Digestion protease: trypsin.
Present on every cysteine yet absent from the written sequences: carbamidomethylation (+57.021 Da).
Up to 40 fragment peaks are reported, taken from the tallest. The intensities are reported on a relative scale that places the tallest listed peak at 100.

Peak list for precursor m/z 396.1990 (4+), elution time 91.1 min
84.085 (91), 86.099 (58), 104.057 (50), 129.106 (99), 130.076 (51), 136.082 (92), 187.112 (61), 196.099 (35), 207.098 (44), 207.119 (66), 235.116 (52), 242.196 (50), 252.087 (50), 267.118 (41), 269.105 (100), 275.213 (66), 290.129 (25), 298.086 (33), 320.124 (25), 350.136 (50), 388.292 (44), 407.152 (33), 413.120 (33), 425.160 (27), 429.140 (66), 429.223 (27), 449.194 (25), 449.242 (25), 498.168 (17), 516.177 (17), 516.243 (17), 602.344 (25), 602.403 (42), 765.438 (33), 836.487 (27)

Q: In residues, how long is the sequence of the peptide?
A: Residue count: 13.

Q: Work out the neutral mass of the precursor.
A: Using (m/z − 1.00728) × 4, the mass is 1580.767 Da.

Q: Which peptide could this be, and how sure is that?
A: MHCSVMAYDVIKK (secure, 99%)

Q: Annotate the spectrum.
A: 86.10 (L/I immonium) | 269.11 (b2) | 350.14 (internal-AYD) | 388.29 (y3) | 429.14 (b3) | 498.17 (b4-H2O) | 516.18 (b4) | 765.44 (y6) | 836.49 (y7)

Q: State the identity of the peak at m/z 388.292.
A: m/z 388.292 is identified as y3, representing the last 3 residues (IKK), charge 1+.

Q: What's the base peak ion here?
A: The annotation at m/z 269.105 is b2, which stands for the first 2 residues (MH), charge 1+.